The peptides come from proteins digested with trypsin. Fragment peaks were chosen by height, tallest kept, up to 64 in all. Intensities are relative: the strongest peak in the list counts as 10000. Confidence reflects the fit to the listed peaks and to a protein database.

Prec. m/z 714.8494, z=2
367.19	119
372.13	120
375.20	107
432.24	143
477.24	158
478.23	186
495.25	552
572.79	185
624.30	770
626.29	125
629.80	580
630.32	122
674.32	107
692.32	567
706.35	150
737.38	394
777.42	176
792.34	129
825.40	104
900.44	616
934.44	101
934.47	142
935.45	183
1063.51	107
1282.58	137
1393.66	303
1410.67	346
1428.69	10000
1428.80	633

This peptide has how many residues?
A total of 12 residues.

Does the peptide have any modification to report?
Modifications to report: none.

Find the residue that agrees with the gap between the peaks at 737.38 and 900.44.
The interval measures 163.06 and matches tyrosine (Y), residue mass 163.06.

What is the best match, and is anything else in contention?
{"GIDDKYLEQYGK": "confident"}

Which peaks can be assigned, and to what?
y3 367.19, y4 495.25, y5 624.30, y6 737.38, y7 900.44, y10++ 629.80, b6 692.32, b8 934.44, b11 1282.58, y4-H2O 477.24, y4-NH3 478.23, b6-H2O 674.32, parent 1428.69

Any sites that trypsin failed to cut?
1, after K5.

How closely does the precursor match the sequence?
theoretical_mz=714.8539; error=-6.3 ppm.

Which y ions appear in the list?
y3, y4, y5, y6, y7 and y10.